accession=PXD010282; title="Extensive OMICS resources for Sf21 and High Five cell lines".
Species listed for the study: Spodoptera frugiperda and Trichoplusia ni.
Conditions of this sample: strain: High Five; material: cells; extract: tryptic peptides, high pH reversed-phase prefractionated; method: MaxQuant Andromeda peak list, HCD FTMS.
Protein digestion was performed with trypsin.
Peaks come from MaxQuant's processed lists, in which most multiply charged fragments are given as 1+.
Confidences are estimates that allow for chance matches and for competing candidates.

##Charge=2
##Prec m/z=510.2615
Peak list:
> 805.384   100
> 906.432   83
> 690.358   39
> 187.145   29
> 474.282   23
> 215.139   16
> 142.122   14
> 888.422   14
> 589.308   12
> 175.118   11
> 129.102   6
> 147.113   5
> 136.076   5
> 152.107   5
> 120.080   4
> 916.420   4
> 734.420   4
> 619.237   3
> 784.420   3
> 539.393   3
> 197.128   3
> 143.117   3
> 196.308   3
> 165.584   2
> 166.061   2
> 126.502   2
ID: LTDTDWLR
P(correct): 0.99
Modifications: none
Monoisotopic mass: 1018.5084 Da
Precursor mass error: +0.1 ppm
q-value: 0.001
Protein: Nuclear pore complex protein Nup98-Nup96 (LOC113508908, A0A7E5X573)
Protein positions: 1470-1477
Species: Trichoplusia ni
Order not fixed by the main ion series: W6-L7
Fragment ions:
175.118	y1
187.145	a2
197.128	b2-H2O
215.139	b2
474.282	y3
589.308	y4
690.358	y5
805.384	y6
888.422	y7-H2O
906.432	y7